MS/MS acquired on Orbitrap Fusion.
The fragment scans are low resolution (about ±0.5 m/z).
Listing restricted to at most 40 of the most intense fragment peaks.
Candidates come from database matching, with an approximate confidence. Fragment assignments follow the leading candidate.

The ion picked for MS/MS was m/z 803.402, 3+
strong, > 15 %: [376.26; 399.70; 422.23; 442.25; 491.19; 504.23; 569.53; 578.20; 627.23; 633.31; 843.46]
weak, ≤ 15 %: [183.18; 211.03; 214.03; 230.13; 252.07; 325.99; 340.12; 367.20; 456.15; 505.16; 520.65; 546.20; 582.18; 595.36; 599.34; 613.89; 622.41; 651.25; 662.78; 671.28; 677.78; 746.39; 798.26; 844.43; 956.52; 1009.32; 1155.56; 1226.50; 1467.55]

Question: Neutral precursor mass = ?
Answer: First m/z − 1.00728, then × 3: 2407.184 Da.

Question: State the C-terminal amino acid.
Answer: Lysine, i.e. K.

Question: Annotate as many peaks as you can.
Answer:
y5 843.46
b8^2 627.23
y8^2 or b8-H3PO4^2 578.20
b5-H3PO4^2 399.70
y3 633.31
y5^2 422.23
y2 504.23
y1 376.26
y8-H2O^2 or b7^2 569.53
y5 iso1 844.43
y6 956.52
y4 746.39
b7-H3PO4^2 520.65
b9-H3PO4^2 613.89
b9^2 662.78
b10-H3PO4^2 677.78
b3 582.18
b1 367.20
b6-H3PO4^2 456.15
b6 1009.32
b9-H3PO4 1226.50
b4-H3PO4^2 325.99
b11-H3PO4 1467.55
b4-H3PO4 651.25
b5-H3PO4 798.26

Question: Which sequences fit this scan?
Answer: [+229.1629]-HSQS[+79.9663]M[+15.9949]IEDAQLPLEQK[+229.1629] (confidence 95%)

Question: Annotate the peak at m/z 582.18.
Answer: m/z 582.18 is labelled b3, which refers to the first 3 residues (HSQ), charge 1+.

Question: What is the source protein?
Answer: Ras GTPase-activating-like protein IQGAP2 (IQGAP2, Q13576), residues 1355 to 1370.

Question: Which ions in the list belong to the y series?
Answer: y1, y2, y3, y4, y5 and y6.